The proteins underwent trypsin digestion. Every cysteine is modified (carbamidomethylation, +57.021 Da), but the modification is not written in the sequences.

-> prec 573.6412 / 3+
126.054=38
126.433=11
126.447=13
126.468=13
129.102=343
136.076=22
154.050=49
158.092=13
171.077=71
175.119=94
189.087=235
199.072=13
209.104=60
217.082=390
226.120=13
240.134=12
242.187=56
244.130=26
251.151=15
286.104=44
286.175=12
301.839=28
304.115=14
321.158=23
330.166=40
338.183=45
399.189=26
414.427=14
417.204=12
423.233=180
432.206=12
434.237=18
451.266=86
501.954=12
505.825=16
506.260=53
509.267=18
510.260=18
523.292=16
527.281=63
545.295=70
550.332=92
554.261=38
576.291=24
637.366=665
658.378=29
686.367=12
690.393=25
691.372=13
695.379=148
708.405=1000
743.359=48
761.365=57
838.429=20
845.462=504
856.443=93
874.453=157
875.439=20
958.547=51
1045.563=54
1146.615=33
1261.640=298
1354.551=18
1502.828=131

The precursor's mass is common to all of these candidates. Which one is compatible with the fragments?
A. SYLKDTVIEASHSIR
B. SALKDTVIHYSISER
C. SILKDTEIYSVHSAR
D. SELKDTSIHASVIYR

D fits best. Number of matched b and y ions: 1 for A, 1 for B, 2 for C and 20 for D.

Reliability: confident
Peak assignments: imm(Y) at 136.076 | y1-NH3 at 158.092 | y1 at 175.119 | a2 at 189.087 | b2-H2O at 199.072 | internal HA at 209.104 | b2 at 217.082 | internal LK at 242.187 | internal KD at 244.130 | internal IH at 251.151 | internal DTS-H2O at 286.104 | internal DTS at 304.115 | y2-NH3 at 321.158 | b3 at 330.166 | y2 at 338.183 | y7++ at 423.233 | internal KDTS at 432.206 | y3-NH3 at 434.237 | y3 at 451.266 | b9++ at 506.260 | y9++ at 523.292 | y4 at 550.332 | b11-H2O++ at 576.291 | y5 at 637.366 | y12-H2O++ at 686.367 | y6-H2O at 690.393 | b13++ at 691.372 | y12++ at 695.379 | y6 at 708.405 | b7-H2O at 743.359 | b7 at 761.365 | y7 at 845.462 | b8-H2O at 856.443 | b8 at 874.453 | y8 at 958.547 | y10 at 1146.615 | y11 at 1261.640 | y13 at 1502.828